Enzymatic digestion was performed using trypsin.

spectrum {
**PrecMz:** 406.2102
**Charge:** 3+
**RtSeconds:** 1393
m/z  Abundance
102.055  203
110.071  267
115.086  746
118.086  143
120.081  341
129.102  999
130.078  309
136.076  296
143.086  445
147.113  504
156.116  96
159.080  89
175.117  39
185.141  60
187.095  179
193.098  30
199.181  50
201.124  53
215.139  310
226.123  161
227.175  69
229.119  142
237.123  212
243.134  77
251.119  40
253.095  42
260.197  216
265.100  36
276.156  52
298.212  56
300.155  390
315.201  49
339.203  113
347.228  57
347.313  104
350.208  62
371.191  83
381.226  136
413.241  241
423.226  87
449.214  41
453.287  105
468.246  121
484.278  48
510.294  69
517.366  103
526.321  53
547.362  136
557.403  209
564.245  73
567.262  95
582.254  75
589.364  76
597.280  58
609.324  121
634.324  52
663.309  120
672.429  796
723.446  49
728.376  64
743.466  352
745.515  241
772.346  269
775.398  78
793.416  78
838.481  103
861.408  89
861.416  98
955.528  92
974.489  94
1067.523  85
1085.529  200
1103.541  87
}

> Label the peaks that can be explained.
147.113 is y1 +K; 276.156 is y2 +E; 423.226 is y3 +F; 609.324 is y5 +SV; 861.408 is y7 +DH; 974.489 is y8 +L; 1103.541 is y9 +E; 243.134 is b2 +IE; 129.102 is y1-H2O; 728.376 is y6-H2O; 1085.529 is y9-H2O; 215.139 is a2; 102.055 is imm(E); 110.071 is imm(H); 120.081 is imm(F)

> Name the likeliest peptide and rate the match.
  IELDHSVFEK (0.99)

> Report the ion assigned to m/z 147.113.
The peak at m/z 147.113 is the ion y1, which here means the last residue (K), charge 1+.

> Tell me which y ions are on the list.
y1, y2, y3, y5, y7, y8 and y9.